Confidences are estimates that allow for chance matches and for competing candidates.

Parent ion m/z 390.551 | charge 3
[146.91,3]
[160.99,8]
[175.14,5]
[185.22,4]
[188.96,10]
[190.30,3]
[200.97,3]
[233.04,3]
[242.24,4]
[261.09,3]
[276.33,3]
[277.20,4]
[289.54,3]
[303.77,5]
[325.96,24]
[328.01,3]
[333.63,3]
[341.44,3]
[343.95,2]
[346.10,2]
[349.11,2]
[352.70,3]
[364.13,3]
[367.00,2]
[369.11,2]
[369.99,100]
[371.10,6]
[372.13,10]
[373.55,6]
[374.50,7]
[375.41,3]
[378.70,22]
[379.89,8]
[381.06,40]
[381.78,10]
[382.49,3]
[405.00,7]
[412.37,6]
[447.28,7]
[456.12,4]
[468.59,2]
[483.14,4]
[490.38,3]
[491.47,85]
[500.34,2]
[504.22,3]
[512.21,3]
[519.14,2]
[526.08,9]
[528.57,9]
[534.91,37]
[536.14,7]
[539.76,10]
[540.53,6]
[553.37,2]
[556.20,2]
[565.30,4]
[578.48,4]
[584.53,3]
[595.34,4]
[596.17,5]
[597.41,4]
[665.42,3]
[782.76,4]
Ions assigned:
483.14: y5
596.17: y6
491.47: y10++
534.91: y11++
188.96: b2
369.99: b4-H2O
160.99: a2
526.08: y11-H2O++ or y11-NH3++
Top hit: TSAQVSLAAGHK (99%)
Mods: none | Elemental formula: C49H84N16O17 | Monoisotopic mass: 1168.6200 Da | Share of listed intensity explained: 46% | Bond coverage: 4 of 11 | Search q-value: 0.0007 | Taxon: Homo sapiens | Neutral mass: 1168.631 Da | Residues whose order the peaks leave open: A3-S6, A8-K12

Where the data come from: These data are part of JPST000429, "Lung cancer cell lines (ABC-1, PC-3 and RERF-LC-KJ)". Sample source (organism): Homo sapiens. Sample conditions: strain: ABC-1; material: cells; health: lung adenocarcinoma. Digestion protease: trypsin. Acquired on LTQ Orbitrap with CID. Expect fragment mass errors of up to 0.5 m/z.